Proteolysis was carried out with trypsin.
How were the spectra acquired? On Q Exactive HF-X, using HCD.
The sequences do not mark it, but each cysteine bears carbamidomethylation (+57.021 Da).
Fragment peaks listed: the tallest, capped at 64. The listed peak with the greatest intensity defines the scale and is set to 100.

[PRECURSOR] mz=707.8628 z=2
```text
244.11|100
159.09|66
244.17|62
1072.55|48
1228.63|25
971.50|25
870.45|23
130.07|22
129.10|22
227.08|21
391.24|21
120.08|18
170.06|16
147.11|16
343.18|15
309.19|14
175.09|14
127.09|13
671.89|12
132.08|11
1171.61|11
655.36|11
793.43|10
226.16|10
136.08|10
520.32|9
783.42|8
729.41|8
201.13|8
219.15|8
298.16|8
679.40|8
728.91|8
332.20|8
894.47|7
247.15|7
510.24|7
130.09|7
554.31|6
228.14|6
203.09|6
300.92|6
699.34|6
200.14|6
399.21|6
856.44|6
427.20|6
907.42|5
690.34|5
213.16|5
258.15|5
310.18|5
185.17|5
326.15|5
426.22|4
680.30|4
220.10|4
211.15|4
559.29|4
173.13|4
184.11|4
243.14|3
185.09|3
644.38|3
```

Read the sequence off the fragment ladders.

The precursor is at m/z 707.8628, its charge is 2+, and its neutral mass is 1413.711 Da.

With water plus a proton (19.018) as the starting point, the y ladder from the C-terminus reads:
y1 147.11: +128.09 = K
y2 244.17: +97.06 = P
y3 391.24: +147.07 = F
y4 554.31: +163.07 = Y
y5 655.36: +101.05 = T
y6 783.42: +128.06 = Q
y7 870.45: +87.03 = S
y8 971.50: +101.05 = T
y9 1072.55: +101.05 = T
y10 1171.61: +99.06 = V
y11 1228.63: +57.02 = G
The whole peptide (MH+) lies 186.09 above the last y ion, matching W

From a start of one proton (1.007), the b ions read from the N-terminal end:
b2 244.11: +243.10 = possibly D + K, or D + Q, or E + N, or G + W
b3 343.18: +99.07 = V

The match is the peptide WGVTTSQTYFPK. Its calculated mass is 1413.693 Da.

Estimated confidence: confident, 99%
Assignments:
- imm F, 120.08
- y1-H2O, 129.10
- y1-NH3, 130.09
- imm Y, 136.08
- y1, 147.11
- imm W, 159.09
- internal-VT-CO, 173.13
- internal-VT, 201.13
- y2-H2O, 226.16
- b2, 244.11
- y2, 244.17
- internal-GVT, 258.15
- b3, 343.18
- y3, 391.24
- b4-H2O, 426.22
- y4, 554.31
- y5, 655.36
- prec-NH3++, 699.34
- y6, 783.42
- y7, 870.45
- y8, 971.50
- y9, 1072.55
- y10, 1171.61
- y11, 1228.63